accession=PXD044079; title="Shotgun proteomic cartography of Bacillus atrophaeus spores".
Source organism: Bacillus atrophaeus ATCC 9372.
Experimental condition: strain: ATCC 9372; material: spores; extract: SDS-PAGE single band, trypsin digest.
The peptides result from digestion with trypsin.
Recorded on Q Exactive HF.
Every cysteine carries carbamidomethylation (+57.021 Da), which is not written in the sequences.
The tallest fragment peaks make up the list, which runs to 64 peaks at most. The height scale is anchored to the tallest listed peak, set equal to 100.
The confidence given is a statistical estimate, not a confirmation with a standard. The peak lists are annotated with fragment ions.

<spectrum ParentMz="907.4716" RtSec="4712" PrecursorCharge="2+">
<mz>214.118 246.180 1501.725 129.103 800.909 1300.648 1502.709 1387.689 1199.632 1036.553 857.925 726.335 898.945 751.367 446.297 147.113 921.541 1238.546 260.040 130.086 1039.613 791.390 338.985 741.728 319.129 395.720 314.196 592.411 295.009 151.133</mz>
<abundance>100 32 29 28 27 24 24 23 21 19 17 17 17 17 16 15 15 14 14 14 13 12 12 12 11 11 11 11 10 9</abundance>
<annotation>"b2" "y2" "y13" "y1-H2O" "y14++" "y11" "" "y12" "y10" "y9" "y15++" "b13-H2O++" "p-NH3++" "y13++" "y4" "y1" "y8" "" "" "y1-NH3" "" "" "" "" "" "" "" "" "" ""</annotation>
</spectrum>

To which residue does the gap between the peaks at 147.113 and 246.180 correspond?
Peak-to-peak difference 99.067; matches valine (V), residue mass 99.068.

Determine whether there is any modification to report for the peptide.
Modifications to report: none.

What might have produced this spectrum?
1. VNVNSTYDKAFETVVK | 0.99

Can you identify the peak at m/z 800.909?
Peak at m/z 800.909, assigned y14++: the last 14 residues (VNSTYDKAFETVVK), charge 2+.